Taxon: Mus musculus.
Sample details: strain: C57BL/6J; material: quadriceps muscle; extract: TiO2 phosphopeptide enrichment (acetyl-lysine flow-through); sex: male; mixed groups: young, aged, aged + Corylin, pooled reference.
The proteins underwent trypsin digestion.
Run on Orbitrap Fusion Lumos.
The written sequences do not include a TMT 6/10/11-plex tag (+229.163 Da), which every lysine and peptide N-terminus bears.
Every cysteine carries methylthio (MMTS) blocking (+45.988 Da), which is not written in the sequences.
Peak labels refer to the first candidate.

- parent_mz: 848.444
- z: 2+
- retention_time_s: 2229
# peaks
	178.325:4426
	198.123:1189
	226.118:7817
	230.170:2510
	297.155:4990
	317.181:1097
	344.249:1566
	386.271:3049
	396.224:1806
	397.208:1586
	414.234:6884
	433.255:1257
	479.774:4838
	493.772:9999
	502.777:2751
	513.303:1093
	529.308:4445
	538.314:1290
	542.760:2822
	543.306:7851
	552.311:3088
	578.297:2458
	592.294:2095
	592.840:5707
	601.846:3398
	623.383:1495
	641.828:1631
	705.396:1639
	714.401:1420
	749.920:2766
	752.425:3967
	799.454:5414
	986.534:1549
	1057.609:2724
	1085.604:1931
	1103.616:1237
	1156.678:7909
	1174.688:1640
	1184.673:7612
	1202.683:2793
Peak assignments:
y3 +QAV: 317.18
y4 +P: 414.23
y5 +V: 513.30
b1 +R: 386.27
b7²⁺: 542.76
b8²⁺ +V: 592.29
b9²⁺ +V: 641.83
y4-H2O: 396.22
y4-NH3: 397.21
b4-H3PO4: 623.38
b5-H3PO4: 752.43
b7-H3PO4: 986.53
b7-H3PO4²⁺: 493.77
b8-H3PO4: 1085.60
b8-H3PO4²⁺: 543.31
b9-H3PO4: 1184.67
b9-H3PO4²⁺: 592.84
b11-H3PO4²⁺: 705.40
p-H3PO4²⁺: 799.45
internal PQ-CO: 198.12
internal PQ: 226.12
internal PQA: 297.16
internal PHVV: 433.26
intact tag: 230.17
Ranking:
1. RPAS[Phospho]EPHVVPQAV	99%
Elemental formula: C69[13C]4H120N20[15N]O23P | Share of listed intensity explained: 64% | Bond coverage: 5 of 12 | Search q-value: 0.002 | Protein: Titin (Ttn, A2ASS6) | Position in protein: 753-765 | Taxon: Mus musculus | Specificity: one end was not made by the enzyme